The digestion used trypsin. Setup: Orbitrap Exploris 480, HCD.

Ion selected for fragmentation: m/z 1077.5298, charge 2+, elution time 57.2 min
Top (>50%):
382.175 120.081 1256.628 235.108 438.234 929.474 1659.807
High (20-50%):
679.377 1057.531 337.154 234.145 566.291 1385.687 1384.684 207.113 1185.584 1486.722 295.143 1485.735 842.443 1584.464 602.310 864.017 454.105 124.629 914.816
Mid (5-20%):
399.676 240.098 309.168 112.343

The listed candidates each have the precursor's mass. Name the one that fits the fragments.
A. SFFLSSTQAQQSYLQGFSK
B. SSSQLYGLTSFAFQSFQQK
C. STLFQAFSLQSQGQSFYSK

Final answer: A, SFFLSSTQAQQSYLQGFSK. Compare the matched b and y ions: 14 for A, 0 for B and 1 for C.

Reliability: 99%
Ions assigned: 120.08: imm(F); 207.11: a2; 234.15: y2; 235.11: b2; 295.14: internal FF; 382.18: b3; 438.23: y4; 566.29: y5; 679.38: y6; 842.44: y7; 929.47: y8; 1057.53: y9; 1185.58: y10; 1256.63: y11; 1384.68: y12; 1385.69: y12 isotope; 1485.74: y13; 1659.81: y15